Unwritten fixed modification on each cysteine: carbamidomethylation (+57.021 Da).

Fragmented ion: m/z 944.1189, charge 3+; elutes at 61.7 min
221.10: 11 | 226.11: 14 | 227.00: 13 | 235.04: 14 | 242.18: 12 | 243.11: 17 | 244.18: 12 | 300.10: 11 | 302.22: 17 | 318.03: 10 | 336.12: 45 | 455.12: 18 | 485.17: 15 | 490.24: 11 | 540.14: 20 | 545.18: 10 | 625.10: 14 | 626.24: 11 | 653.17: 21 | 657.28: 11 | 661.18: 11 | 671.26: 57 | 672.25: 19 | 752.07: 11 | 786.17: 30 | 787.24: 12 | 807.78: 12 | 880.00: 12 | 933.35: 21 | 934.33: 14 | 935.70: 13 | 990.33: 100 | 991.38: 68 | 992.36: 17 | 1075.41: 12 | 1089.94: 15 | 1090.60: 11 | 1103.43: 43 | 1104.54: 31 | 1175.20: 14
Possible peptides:
#1 YGDFGIGTFNKLDGELIGFDGEFYR [99%]
Modifications: none
Formula: C132H184N30O40
Theoretical neutral mass: 2829.3286 Da
Error: +2.2 ppm
Bonds covered: 13 of 24
Taxon: Bacillus subtilis
Measured neutral mass: 2829.335 Da
Interpreted peaks:
221.10: 11 <b2> | 226.11: 14 <unknown> | 227.00: 13 <unknown> | 235.04: 14 <unknown> | 242.18: 12 <b4++> | 243.11: 17 <y3++> | 244.18: 12 <unknown> | 300.10: 11 <unknown> | 302.22: 17 <unknown> | 318.03: 10 <b3-H2O> | 336.12: 45 <b3 or y5++> | 455.12: 18 <a4> | 485.17: 15 <y3> | 490.24: 11 <unknown> | 540.14: 20 <b5> | 545.18: 10 <unknown> | 625.10: 14 <unknown> | 626.24: 11 <unknown> | 653.17: 21 <b6> | 657.28: 11 <b12++> | 661.18: 11 <unknown> | 671.26: 57 <y5> | 672.25: 19 <y5 isotope> | 752.07: 11 <unknown> | 786.17: 30 <y6> | 787.24: 12 <y6 isotope> | 807.78: 12 <b15++> | 880.00: 12 <y15++> | 933.35: 21 <y7> | 934.33: 14 <y7 isotope> | 935.70: 13 <unknown> | 990.33: 100 <y8> | 991.38: 68 <y8 isotope> | 992.36: 17 <unknown> | 1075.41: 12 <unknown> | 1089.94: 15 <y19++> | 1090.60: 11 <unknown> | 1103.43: 43 <y9> | 1104.54: 31 <y9 isotope> | 1175.20: 14 <unknown>

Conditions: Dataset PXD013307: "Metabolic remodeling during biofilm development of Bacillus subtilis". The sample was taken from Bacillus subtilis subsp. subtilis NCIB 3610 = ATCC 6051 = DSM 10. The sample: strain: NCIB 3610; material: pellicle biofilm cells; time: 32 h. enzyme=trypsin. Fragmentation = HCD. Low-resolution MS/MS; allow 0.5 m/z on fragment masses.